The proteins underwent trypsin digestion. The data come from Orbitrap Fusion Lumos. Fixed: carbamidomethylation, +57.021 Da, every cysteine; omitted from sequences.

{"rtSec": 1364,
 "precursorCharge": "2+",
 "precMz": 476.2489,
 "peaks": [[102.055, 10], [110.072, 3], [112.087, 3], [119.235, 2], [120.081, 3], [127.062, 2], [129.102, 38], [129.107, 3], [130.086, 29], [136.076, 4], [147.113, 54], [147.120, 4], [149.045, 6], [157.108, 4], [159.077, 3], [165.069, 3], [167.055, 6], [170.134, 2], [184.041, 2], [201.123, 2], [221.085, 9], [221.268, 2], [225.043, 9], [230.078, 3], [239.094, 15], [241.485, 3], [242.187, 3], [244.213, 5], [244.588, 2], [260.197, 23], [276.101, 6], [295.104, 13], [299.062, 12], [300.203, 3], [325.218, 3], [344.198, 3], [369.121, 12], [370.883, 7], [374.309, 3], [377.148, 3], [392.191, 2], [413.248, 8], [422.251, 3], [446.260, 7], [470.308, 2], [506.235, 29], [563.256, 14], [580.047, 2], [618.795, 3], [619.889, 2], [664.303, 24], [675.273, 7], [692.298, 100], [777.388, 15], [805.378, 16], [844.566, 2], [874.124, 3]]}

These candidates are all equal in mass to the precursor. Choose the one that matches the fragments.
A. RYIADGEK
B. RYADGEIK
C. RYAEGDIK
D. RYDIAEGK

B = RYADGEIK. Matches among the b and y ions: 2 for A, 7 for B, 4 for C and 2 for D.

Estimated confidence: 0.99
Explained peaks: 692.298 = b6; 147.113 = y1; 129.102 = y1-H2O; 130.086 = y1-NH3; 506.235 = b4; 664.303 = a6; 260.197 = y2; 805.378 = b7; 777.388 = a7; 563.256 = b5; 102.055 = E immonium; 675.273 = b6-NH3; 446.260 = y4; 136.076 = Y immonium; 242.187 = y2-H2O; 112.087 = R-NH3 immonium